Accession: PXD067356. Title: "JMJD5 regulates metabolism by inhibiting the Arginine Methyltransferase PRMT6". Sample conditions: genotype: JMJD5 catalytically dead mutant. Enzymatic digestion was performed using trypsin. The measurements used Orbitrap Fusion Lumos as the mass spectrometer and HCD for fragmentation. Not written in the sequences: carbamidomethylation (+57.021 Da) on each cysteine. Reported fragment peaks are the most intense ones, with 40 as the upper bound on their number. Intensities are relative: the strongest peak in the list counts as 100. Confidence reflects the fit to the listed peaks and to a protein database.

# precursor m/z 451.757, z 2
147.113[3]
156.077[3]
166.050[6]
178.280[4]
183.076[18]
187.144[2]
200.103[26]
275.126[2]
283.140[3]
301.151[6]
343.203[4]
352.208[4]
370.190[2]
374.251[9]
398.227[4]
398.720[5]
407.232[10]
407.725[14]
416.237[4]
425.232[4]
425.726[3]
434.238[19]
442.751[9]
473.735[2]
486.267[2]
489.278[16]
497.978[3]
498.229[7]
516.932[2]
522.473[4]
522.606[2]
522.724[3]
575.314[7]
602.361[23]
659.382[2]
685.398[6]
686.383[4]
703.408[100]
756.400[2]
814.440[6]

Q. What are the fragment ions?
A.
mz,ion
147.113,y1
183.076,b2-NH3
200.103,b2
283.140,b3-H2O
301.151,b3
343.203,y6-H2O 2+
352.208,y6 2+
370.190,b7-NH3 2+
374.251,y3
407.232,y7-H2O 2+
407.725,y7-NH3 2+
416.237,y7 2+
442.751,prec-H2O 2+
486.267,int TIDR
489.278,y4
602.361,y5
685.398,y6-H2O
686.383,y6-NH3
703.408,y6
756.400,b7
814.440,y7-NH3

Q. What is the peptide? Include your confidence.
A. AQTIDRAK
Estimated probability: 0.99

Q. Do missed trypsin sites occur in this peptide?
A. 1: after R6.